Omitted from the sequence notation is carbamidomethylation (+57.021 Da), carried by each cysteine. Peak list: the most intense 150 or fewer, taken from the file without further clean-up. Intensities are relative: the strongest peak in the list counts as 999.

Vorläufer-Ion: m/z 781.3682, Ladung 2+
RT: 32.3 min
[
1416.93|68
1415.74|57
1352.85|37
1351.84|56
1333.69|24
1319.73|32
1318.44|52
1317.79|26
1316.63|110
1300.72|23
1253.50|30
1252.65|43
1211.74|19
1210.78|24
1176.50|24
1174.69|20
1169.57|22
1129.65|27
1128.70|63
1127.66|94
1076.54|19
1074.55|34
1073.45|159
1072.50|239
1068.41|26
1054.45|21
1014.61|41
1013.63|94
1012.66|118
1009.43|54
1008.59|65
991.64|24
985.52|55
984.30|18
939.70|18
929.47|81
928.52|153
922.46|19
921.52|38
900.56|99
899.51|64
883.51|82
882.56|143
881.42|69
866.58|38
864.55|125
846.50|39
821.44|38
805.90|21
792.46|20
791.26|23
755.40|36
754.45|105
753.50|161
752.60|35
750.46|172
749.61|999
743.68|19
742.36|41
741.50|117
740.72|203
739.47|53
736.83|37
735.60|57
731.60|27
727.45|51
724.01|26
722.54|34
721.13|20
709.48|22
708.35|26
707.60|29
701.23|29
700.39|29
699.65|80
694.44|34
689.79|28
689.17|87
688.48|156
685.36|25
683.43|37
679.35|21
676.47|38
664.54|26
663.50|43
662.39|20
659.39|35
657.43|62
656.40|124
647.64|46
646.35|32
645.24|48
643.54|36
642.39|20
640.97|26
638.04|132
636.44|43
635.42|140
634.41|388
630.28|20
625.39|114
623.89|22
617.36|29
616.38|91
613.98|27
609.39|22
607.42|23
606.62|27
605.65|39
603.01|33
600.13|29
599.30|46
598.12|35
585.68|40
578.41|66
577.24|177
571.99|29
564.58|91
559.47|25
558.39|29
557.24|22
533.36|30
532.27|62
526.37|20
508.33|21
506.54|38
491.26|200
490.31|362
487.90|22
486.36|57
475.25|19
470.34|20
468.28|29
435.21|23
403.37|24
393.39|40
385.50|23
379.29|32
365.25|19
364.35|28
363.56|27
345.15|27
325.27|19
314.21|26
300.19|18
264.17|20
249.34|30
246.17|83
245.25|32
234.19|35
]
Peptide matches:
  GETM(ox)DLQHGSPFVK, very strong
Chemical formula: C67H104N18O23S; Share of listed intensity explained: 36%; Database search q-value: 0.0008; Source protein: L-lactate dehydrogenase (LDHAL6B, A0A0K0KW08); Residues: 109-122; Protein's organism: Sus scrofa; Measured neutral mass: 1560.722 Da; Order not shown by the fragments: G1-E2, Q7-H8
Ion assignments:
246.17	y2
393.39	y3
435.21	b4
490.31	y4
532.27	b5-18
564.58	y10^2
616.38	y6-18
634.41	y6
635.42	y6 isotope
638.04	y11^2
645.24	b6-18
688.48	y12^2
753.50	y7-18
882.56	y8-17
883.51	y8-17 isotope
899.51	y8
928.52	b8
929.47	b8 isotope
985.52	b9
1012.66	y9
1013.63	y9 isotope
1054.45	b10-18
1072.50	b10
1073.45	b10 isotope
1127.66	y10
1128.70	y10 isotope
1169.57	b11
1316.63	b12
1317.79	b12 isotope
1415.74	b13

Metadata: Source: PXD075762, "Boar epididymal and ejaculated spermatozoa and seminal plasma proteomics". Species of origin: Sus scrofa domesticus. Conditions of this sample: strain: Pietrain; material: epididymal spermatozoa; health: mature fertile; fraction: gel band 19; extract: SDS extraction, SDS-PAGE in-gel tryptic digest. Cleaved with trypsin. Data were collected with CID fragmentation on LTQ Orbitrap Velos. Low-resolution MS/MS; allow 0.5 m/z on fragment masses.